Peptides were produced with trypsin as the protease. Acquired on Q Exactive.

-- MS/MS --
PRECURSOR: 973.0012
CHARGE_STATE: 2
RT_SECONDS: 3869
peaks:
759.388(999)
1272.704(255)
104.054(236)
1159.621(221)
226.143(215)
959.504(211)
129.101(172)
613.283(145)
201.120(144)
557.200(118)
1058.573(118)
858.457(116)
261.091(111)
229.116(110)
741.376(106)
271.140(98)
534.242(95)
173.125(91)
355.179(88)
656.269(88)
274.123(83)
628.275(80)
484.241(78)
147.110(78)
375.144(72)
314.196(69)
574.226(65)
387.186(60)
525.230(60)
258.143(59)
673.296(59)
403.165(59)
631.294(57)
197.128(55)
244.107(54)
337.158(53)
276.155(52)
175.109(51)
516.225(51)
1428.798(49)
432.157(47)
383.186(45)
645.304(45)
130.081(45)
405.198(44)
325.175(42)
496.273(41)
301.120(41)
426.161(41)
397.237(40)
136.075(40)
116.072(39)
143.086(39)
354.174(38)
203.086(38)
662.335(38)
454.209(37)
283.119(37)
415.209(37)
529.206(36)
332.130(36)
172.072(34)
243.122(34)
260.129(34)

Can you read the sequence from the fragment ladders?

Neutral mass 1943.988 Da (precursor m/z 973.0012, 2+).

The y-ion series, read from the C-terminus, with a start of 19.018 (water plus a proton):
y2 276.155: +257.137 = a gap that fits E + K, or R + T (order open)
y3 405.198: +129.043 = E
y4 534.242: +129.044 = E
y5 662.335: +128.093 = K
y6 759.388: +97.053 = P
y7 858.457: +99.069 = V
y8 959.504: +101.047 = T
y9 1058.573: +99.069 = V
y10 1159.621: +101.048 = T
y11 1272.704: +113.083 = L/I
y? 1428.798: +156.094 = a gap that fits R, or G + V (order open)
From the end of the y ladder to the whole peptide (MH+): 516.20 = a gap that this step does not resolve

The b ions, taken from the N-terminus, build up from a proton (1.007):
b? 274.123: +273.116 = a gap that fits S + W (order open)
b? 403.165: +129.042 = E
b? 574.226: +171.061 = a gap that fits G + N (order open)
b? 673.296: +99.070 = V

Joining the ladders at b 403.165 and y 1428.798: 114.04 = N
Joining the ladders at b 574.226 and y 1428.798: 57.02 = G

That gives {273.116}ENGVLTVTVPKEE{257.137}; these steps do not settle the rest. Read L as L or I.

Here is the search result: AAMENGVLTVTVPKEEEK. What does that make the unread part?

273.116: AAM, 273.115 by calculation
257.137: EK, 257.138 by calculation
Peptide mass: 1943.987 Da (calculated).

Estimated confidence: 0.99
Annotated peaks: 104.054 immonium M, 129.101 y1-H2O, 172.072 NG internal, 197.128 VP internal, 203.086 AM internal, 258.143 y2-H2O, 261.091 ME internal, 271.140 NGV internal, 274.123 b3, 276.155 y2, 332.130 AME internal, 387.186 y3-H2O, 403.165 b4, 405.198 y3, 432.157 MENG internal, 484.241 PKEE internal, 516.225 y4-H2O, 534.242 y4, 557.200 b6-NH3, 574.226 b6, 613.283 PKEEE internal, 645.304 y5-NH3, 656.269 b7-NH3, 662.335 y5, 673.296 b7, 741.376 y6-H2O, 759.388 y6, 858.457 y7, 959.504 y8, 1058.573 y9, 1159.621 y10, 1272.704 y11, 1428.798 y13